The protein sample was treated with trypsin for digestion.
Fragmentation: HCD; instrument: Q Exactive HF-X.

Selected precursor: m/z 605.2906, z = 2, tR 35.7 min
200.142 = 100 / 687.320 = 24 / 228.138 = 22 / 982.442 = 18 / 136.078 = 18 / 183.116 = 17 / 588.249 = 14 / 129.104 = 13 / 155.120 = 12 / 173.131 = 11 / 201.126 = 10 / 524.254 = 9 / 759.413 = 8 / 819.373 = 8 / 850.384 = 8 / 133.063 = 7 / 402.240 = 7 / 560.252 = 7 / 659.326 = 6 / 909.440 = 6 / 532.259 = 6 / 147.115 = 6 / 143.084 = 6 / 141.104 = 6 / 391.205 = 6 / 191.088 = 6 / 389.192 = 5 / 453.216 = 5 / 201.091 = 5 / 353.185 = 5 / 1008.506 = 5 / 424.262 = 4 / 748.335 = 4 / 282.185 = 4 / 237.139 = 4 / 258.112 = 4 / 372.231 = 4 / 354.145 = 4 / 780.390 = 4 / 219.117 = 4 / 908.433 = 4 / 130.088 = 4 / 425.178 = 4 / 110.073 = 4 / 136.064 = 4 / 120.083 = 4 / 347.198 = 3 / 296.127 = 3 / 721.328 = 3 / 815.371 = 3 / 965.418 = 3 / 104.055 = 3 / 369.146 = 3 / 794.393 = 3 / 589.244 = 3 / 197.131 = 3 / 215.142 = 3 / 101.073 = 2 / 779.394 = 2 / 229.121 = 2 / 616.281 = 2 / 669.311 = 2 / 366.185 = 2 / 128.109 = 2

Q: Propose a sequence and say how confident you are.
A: NIYASEHVYN (confidence 99%)

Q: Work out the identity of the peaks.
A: 110.07 immonium H; 133.06 y1; 136.08 immonium Y; 200.14 a2; 228.14 b2; 237.14 int HV; 296.13 y2; 354.15 int SEH; 366.19 int EHV; 391.21 b3; 453.22 int SEHV; 532.26 y4; 748.34 y6; 815.37 b7; 819.37 y7; 965.42 y8-NH3; 982.44 y8

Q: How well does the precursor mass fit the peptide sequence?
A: Calc. m/z 605.2804, error +16.9 ppm.

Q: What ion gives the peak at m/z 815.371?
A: m/z 815.371 is identified as b7, representing the first 7 residues (NIYASEH), charge 1+.

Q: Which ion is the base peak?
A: m/z: 200.142 | Ion: a2 | Description: the first 2 residues (NI), charge 1+, minus CO